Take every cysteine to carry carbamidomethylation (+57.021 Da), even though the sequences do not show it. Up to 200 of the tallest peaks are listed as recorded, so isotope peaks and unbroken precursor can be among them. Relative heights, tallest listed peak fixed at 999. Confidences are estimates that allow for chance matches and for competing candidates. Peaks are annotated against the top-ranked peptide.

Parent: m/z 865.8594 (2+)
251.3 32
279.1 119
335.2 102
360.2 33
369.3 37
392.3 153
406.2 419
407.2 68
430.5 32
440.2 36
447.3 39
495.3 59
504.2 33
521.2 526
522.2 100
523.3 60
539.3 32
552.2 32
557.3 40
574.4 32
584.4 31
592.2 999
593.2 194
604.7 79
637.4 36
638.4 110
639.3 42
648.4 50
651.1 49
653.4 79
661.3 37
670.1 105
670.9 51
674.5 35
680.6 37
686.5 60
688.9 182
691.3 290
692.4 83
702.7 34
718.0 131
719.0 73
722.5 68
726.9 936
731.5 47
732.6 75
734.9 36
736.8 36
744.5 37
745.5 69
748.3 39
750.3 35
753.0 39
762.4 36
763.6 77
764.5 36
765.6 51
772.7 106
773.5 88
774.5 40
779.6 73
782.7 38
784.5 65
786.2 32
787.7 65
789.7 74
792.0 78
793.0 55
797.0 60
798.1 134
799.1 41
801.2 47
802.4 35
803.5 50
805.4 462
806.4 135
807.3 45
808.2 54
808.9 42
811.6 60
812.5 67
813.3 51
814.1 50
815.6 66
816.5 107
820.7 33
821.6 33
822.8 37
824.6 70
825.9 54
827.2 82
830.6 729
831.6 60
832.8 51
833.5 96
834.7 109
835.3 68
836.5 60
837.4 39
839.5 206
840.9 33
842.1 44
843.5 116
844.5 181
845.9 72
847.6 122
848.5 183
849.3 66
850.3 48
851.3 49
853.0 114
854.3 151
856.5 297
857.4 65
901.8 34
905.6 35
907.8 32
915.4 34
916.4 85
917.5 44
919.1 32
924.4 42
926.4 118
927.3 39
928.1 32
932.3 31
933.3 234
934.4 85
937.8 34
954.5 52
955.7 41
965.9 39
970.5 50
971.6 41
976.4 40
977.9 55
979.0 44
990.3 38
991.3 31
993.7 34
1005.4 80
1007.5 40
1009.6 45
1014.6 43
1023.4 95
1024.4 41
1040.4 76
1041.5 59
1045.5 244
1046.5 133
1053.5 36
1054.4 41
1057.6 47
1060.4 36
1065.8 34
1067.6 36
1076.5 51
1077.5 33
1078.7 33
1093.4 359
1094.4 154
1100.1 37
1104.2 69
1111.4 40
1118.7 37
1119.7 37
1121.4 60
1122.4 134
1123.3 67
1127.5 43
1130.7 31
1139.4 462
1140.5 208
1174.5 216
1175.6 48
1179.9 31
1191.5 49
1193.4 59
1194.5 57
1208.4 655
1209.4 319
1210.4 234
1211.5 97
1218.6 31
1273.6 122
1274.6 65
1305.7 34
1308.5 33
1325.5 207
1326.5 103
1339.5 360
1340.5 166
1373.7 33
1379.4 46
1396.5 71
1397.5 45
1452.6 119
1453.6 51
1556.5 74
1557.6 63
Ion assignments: y2 at 335.2 | y3 at 406.2 | y4 at 521.2 | y5 at 592.2 | y6 at 691.3 | y7 at 805.4 | y8 at 933.3 | y9 at 1093.4 | y10 at 1208.4 | y11 at 1339.5 | y11++ at 670.1 | y12 at 1452.6 | y12++ at 726.9 | b2 at 279.1 | b3 at 392.3 | b5 at 638.4 | b7 at 926.4 | b8 at 1040.4 | b9 at 1139.4 | b11 at 1325.5 | b12 at 1396.5 | b13 at 1556.5 | y8-NH3 at 916.4 | y12-H2O++ at 718.0 | b8-NH3 at 1023.4 | b9-H2O at 1121.4 | b9-NH3 at 1122.4 | b10-NH3 at 1193.4 | b11-NH3 at 1308.5 | y3 isotope at 407.2 | y4 isotope at 522.2 | y5 isotope at 593.2 | b5 isotope at 639.3 | y6 isotope at 692.4 | y7 isotope at 806.4 | y8-NH3 isotope at 917.5 | b7 isotope at 927.3 | y8 isotope at 934.4 | b8-NH3 isotope at 1024.4 | b8 isotope at 1041.5 | y9 isotope at 1094.4 | b9-NH3 isotope at 1123.3 | b9 isotope at 1140.5 | y10 isotope at 1209.4 | b11 isotope at 1326.5 | y11 isotope at 1340.5 | b12 isotope at 1397.5 | y12 isotope at 1453.6 | b13 isotope at 1557.6
Sequence: FMLMDCQNVADACR
Match probability: 99%
Close rivals: n/a
Modified residues: only the fixed ones
Molecular formula: C69H111N21O23S4
Theoretical neutral mass: 1729.7045 Da
Matched intensity: 49%
Bonds covered: 12 of 13

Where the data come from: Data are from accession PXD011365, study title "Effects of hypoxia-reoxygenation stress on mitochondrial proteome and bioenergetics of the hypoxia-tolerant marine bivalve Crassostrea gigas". Sample from Magallana gigas. The sample: material: gill mitochondria; extract: phosphoprotein-enriched mitochondrial proteins. The peptides come from proteins digested with trypsin. Spectra were acquired by CID fragmentation. Fragment masses are of low resolution, good to about 0.5 m/z.